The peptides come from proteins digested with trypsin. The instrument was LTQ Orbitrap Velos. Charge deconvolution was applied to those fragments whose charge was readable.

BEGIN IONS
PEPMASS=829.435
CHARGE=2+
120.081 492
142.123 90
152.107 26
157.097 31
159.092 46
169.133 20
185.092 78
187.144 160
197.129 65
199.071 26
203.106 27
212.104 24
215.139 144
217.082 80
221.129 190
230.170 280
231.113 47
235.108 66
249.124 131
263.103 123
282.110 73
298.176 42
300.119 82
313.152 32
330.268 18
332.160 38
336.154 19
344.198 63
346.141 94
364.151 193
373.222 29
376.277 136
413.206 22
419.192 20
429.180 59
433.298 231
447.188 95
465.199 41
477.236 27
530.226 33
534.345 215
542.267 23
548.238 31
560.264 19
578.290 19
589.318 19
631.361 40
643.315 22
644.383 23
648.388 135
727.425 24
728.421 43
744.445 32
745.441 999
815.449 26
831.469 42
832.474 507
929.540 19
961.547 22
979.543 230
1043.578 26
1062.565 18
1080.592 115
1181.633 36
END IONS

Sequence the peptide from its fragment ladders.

The precursor appears at m/z 829.435 with charge 2+; its neutral mass is 1656.855 Da.

y ladder, read from the C-terminal end, beginning with water plus a proton (19.018):
y1 376.277: +357.259 = K(+229.16)
y2 433.298: +57.021 = G
y3 534.345: +101.047 = T
y4 648.388: +114.043 = N
y5 745.441: +97.053 = P
y6 832.474: +87.033 = S
y7 979.543: +147.069 = F
y8 1080.592: +101.049 = T
y9 1181.633: +101.041 = T
What remains between the final y ion and the whole peptide (MH+)? 476.23 = a gap, not read here

b series read N-terminus first; origin at a proton (1.007):
b2 215.139: +214.132 = a gap that may be L/I + T (this step gives no order)
b4 477.236: +262.097 = a gap that may be D + F, or M + M (this step gives no order)

Result: {214.132}{262.097}TTFSPNTGK[TMT6plex], incomplete where a mass is shown.

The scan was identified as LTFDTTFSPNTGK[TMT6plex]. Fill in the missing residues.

- LT: calculated 214.132, observed 214.132
- FD: calculated 262.095, observed 262.097
Peptide mass: 1656.856 Da (calculated).

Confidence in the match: secure, 99%
Interpreted peaks: y5+ = 745.44, y6+ = 832.47, imm F = 120.08, intact tag = 230.17, y2+ = 433.30, y7+ = 979.54, y3+ = 534.35, int(TFD) = 364.15, int(TF-CO) = 221.13, a2+ = 187.14, b2+ = 215.14, y1+ = 376.28, y4+ = 648.39, int(TF) = 249.12, int(FD) = 263.10, y8+ = 1080.59, int(TFD-H2O) = 346.14, int(DT) = 217.08, int(SP) = 185.09, int(FS) = 235.11, b2-H2O+ = 197.13, b3-H2O+ = 344.20, int(TF-H2O) = 231.11, y5-NH3+ = 728.42, int(TFDT) = 465.20, y4-NH3+ = 631.36, int(FSP) = 332.16, y9+ = 1181.63, int(PNT) = 313.15, int(SP-CO) = 157.10, b4+ = 477.24, y6-NH3+ = 815.45, int(DT-H2O) = 199.07, int(PN) = 212.10, y5-H2O+ = 727.43, int(TFS) = 336.15